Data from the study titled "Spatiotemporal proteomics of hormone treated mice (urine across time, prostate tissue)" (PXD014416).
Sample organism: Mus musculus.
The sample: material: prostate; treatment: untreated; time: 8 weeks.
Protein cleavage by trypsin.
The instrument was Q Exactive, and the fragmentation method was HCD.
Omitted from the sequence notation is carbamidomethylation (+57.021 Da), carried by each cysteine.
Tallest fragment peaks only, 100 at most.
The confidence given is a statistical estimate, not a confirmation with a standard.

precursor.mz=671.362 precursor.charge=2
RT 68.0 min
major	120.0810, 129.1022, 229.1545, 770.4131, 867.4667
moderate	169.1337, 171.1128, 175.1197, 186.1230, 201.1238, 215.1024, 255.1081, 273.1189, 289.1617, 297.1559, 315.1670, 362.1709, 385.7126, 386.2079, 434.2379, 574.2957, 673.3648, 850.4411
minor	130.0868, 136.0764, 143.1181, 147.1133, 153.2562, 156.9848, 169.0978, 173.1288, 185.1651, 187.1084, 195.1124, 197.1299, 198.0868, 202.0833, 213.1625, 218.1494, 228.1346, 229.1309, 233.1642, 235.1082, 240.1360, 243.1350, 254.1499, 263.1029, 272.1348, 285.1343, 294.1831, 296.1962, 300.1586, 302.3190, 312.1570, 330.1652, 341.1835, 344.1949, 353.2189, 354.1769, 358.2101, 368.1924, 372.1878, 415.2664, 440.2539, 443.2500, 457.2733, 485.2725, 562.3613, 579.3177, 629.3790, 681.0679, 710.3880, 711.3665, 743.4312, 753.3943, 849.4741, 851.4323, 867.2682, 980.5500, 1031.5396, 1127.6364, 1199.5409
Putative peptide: VDFLPPVGVENR
Match probability: 99%
Other contenders: none
Modified residues: none; Calculated monoisotopic mass: 1340.7089 Da; Explained intensity: 61%; Cleavages seen: 8 of 11; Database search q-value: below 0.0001; Neutral mass: 1340.709 Da
What each peak is:
120.0810 imm F
169.1337 int(PV-CO)
175.1197 y1+
187.1084 a2+
195.1124 int(PP)
197.1299 int(PV)
215.1024 b2+
235.1082 int(DF-CO)
254.1499 int(PVG)
263.1029 int(DF)
272.1348 y2-NH3+
289.1617 y2+
294.1831 int(PPV)
353.2189 int(PVGV)
358.2101 int(FLP)
362.1709 b3+
385.7126 y7++
434.2379 y8++
574.2957 y5+
579.3177 int(PPVGVE)
673.3648 y6+
753.3943 y7-NH3+
770.4131 y7+
850.4411 y8-NH3+
867.4667 y8+
980.5500 y9+
1127.6364 y10+
Probably mixed in: LGGSAVISLEGKPL (2+, m/z 670.89): b2+ 171.1128, b3+ 228.1346, y2+ 229.1545, b4+ 315.1670, b6+ 485.2725, y7+ 743.4312